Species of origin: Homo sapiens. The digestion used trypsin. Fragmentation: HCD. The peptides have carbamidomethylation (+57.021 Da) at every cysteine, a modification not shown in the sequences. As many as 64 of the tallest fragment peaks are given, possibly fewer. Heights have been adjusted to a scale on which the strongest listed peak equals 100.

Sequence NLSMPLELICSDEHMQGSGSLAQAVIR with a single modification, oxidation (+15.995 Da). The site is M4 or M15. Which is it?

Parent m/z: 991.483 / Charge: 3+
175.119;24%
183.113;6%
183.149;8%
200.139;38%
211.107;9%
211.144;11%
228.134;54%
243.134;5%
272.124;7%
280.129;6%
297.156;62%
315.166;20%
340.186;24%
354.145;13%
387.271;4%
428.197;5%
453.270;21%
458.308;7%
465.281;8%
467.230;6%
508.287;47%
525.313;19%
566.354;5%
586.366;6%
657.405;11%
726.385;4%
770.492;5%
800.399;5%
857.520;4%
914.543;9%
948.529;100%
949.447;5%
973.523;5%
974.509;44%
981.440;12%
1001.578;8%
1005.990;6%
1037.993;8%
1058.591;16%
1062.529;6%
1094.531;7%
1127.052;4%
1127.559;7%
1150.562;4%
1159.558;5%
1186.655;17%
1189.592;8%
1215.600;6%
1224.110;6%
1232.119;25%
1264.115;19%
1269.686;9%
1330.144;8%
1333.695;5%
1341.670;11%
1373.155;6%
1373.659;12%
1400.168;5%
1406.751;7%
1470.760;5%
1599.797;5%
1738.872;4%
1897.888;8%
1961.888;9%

Ion(s) y18^2 at 981.440, y23^2 at 1264.115 and b12 at 1373.659: match for M15, no match for M4. The site is M15, that is, NLSMPLELICSDEHM(ox)QGSGSLAQAVIR.

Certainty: firm, 99%
Annotation: 297.16 b3-H2O, 228.13 b2, 200.14 a2, 1232.12 y23-CH4SO^2, 340.19 PLE internal, 175.12 y1, 453.27 PLEL internal, 315.17 b3, 1264.12 y23^2, 1186.66 y12, 1058.59 y11, 1373.66 b12, 981.44 y18^2, 211.14 PL internal, 657.41 y6, 1269.69 y13-CH4SO, 211.11 b2-NH3, 1961.89 y18, 914.54 y9, 1037.99 y19^2, 183.15 PL-CO internal, 1897.89 y18-CH4SO, 1001.58 y10, 458.31 y4, 1094.53 y20^2, 1406.75 y14-CH4SO, 1215.60 y22^2, 1062.53 y20-CH4SO^2, 1005.99 y19-CH4SO^2, 586.37 y5, 1373.16 y25^2, 1333.70 y13, 949.45 y18-CH4SO^2, 428.20 b4-H2O, 800.40 y15^2, 566.35 PLELI internal, 770.49 y7, 1470.76 y14, 1599.80 y15, 243.13 LE internal, 726.39 PLELIC internal, 387.27 y3, 857.52 y8